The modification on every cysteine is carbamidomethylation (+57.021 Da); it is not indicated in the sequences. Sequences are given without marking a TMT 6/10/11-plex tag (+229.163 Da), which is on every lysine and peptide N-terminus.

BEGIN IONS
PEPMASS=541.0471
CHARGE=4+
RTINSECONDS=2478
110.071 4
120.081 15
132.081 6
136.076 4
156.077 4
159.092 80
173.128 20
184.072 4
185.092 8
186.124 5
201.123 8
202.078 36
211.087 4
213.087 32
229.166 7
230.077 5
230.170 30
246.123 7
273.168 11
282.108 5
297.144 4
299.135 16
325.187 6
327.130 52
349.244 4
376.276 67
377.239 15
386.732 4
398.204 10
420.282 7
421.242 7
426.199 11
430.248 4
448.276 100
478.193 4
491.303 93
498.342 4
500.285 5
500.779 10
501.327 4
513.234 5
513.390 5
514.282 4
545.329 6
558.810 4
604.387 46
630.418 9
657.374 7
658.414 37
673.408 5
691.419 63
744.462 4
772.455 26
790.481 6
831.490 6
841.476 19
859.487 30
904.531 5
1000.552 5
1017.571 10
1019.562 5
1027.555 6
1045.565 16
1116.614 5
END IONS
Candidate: FAPLNSWPDNVSLDK
Confidence in the match: 99%
Next best: n/a
Chemical formula: C94[13C]8H155N21[15N]2O28 | Monoisotopic mass: 2160.1621 Da | Error: -1.3 ppm | Share of listed intensity explained: 82% | Bond coverage: 14 of 14 | Precursor neutral mass: 2160.159 Da | Residues whose order the peaks leave open: none
What each peak is:
448.276,b2+
491.303,y2+
159.092,Imm-W
376.276,y1+
691.419,y4+
327.130,int PDN
604.387,y3+
658.414,b4+
213.087,int PD
230.170,tag ion
859.487,b6+
772.455,b5+
173.128,int SL-CO
841.476,b6-H2O+
1045.565,b7+
377.239,b1+
120.081,Imm-F
426.199,int PDNV
1017.571,a7+
630.418,a4+
201.123,int SL
185.092,int PD-CO
420.282,a2+
790.481,y5+
325.187,int PLN
831.490,a6+
545.329,b3+
1027.555,b7-H2O+
1019.562,y7+
1116.614,y8+
904.531,y6+
673.408,y4-H2O+
513.234,int PDNVS
230.077,int DN
349.244,a1+
744.462,a5+
558.810,y8++

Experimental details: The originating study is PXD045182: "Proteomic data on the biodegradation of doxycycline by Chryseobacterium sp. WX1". The sample under study is from Chryseobacterium sp. P567. The sample: strain: WX1; material: cells; time: 24 h; medium: doxycycline degradation medium. For digestion, trypsin was used. Recorded with HCD fragmentation (instrument: Orbitrap Exploris 480).